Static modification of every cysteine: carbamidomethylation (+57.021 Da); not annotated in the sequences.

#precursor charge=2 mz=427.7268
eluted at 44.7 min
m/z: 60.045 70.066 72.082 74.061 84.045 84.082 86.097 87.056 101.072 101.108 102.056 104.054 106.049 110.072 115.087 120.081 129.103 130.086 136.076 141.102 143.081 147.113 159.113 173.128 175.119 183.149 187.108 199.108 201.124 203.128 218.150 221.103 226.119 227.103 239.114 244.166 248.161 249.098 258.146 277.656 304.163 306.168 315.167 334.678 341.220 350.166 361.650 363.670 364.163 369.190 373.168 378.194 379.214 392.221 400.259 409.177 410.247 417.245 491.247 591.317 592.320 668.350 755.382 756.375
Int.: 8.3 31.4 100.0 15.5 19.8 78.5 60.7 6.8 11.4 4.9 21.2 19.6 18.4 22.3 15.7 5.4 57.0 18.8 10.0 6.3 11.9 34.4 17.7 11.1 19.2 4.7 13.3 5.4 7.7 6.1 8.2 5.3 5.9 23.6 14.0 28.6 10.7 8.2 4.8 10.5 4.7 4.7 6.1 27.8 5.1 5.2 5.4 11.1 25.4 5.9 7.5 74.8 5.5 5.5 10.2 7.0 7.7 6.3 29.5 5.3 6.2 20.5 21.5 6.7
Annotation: 175.119 is y1, 304.163 is y2, 417.245 is y3, 277.656 is y4 2+, 306.168 is y5 2+, 668.350 is y6, 334.678 is y6 2+, 755.382 is y7, 378.194 is y7 2+, 187.108 is b2, 369.190 is y7-H2O 2+, 226.119 is b3-H2O, 159.113 is a2, 60.045 is immonium S, 72.082 is immonium V, 84.045 is immonium E-H2O, 86.097 is immonium L/I, 102.056 is immonium E, 110.072 is immonium H
Best match: VSGGHLER (prob. 99%)
Modified residues: none
Elemental formula: C35H59N13O12
Monoisotopic mass: 853.4406 Da
Intensity explained: 42%
Backbone bonds with an ion: 7 of 7
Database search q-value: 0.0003
Taxon: Saccharomyces cerevisiae
Neutral mass: 853.439 Da

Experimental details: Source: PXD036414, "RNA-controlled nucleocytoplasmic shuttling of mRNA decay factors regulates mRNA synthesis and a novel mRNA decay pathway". organism=Saccharomyces cerevisiae. Sample details: treatment: anti-FLAG pull-down (bait Xrn1-FLAG); extract: SDS-PAGE in-gel tryptic digest. The proteins underwent trypsin digestion. Note that the data were acquired on Q Exactive with HCD fragmentation.